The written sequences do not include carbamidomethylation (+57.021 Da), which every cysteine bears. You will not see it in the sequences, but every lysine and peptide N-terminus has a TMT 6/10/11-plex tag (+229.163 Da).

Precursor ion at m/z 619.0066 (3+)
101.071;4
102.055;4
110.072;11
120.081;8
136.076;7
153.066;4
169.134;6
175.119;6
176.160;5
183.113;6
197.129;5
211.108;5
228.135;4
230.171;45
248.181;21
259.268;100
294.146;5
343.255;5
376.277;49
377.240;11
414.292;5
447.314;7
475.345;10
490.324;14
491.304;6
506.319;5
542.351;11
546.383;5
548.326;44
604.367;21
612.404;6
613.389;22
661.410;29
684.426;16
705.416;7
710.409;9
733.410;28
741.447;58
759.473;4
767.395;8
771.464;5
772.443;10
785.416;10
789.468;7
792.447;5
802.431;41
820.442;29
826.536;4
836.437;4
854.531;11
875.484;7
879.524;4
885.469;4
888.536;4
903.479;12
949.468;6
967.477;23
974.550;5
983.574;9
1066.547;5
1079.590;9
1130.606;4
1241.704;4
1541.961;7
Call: FLNESM[+15.9949]VQLGDK (very high)
Modifications: oxidation on M6; Elemental formula: C76[13C]8H137N17[15N]2O25S; Precursor mass error: +0.9 ppm; Explained intensity: 49%; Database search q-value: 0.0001; Protein's organism: Bacillus subtilis; Neutral mass: 1853.998 Da; Order not shown by the fragments: none
Labelled peaks: 376.277 [y1], 491.304 [y2], 548.326 [y3], 661.410 [y4], 789.468 [y5], 888.536 [y6], 377.240 [b1], 490.324 [b2], 604.367 [b3], 733.410 [b4], 820.442 [b5], 967.477 [b6], 1066.547 [b7], 771.464 [y5-H2O], 772.443 [y5-NH3], 802.431 [b5-H2O], 903.479 [b6-CH4SO], 949.468 [b6-H2O], 1130.606 [b8-CH4SO], 705.416 [a4], 792.447 [a5], 101.071 [Q immonium], 102.055 [E immonium], 120.081 [F immonium], 230.171 [tag ion]

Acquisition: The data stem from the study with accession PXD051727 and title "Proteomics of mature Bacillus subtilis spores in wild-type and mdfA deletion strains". The sample derives from Bacillus subtilis PY79. Sample conditions: strain: PY79; material: mature spores; extract: high pH reversed-phase peptide fraction; fraction: 5. The protease used was trypsin. Instrument for these spectra: Orbitrap Fusion.